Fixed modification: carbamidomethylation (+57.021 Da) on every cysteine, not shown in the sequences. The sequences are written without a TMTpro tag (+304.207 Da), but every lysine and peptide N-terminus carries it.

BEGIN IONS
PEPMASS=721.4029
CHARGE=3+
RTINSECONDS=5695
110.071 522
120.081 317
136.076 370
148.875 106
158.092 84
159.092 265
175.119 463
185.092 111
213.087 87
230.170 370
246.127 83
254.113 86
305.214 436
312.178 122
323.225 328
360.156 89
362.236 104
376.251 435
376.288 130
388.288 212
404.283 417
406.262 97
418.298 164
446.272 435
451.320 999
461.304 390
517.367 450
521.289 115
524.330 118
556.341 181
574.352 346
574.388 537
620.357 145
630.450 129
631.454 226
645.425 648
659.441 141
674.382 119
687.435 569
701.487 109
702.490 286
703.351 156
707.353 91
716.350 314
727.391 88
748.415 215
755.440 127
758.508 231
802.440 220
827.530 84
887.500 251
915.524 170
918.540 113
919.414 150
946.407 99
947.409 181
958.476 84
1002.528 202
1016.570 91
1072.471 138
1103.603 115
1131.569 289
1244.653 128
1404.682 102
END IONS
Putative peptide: APTLPSSTSTLQLDGLTR, probability 99%
Modifications: only the fixed ones
Calculated monoisotopic mass: 2161.1915 Da
Precursor error: -2.1 ppm
Bonds covered: 10 of 17
From protein: Mediator of RNA polymerase II transcription subunit 16 (Med16, Q6PGF3)
Residues: 742-759
Protein's organism: Mus musculus
Fragment assignments: y1+ 175.119, y4+ 446.272, y6+ 674.382, y7+ 802.440, y8+ 915.524, y9+ 1016.570, y10+ 1103.603, b1+ 376.251, b3+ 574.352, b4+ 687.435, y1-NH3+ 158.092, b3-H2O+ 556.341, a4+ 659.441, whole tag 305.214

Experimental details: Organism of origin: Mus musculus. The sample: material: chondrocytes; extract: total protein (unenriched); fraction: 07. The peptides come from proteins digested with trypsin. Note that the instrument was Orbitrap Fusion Lumos.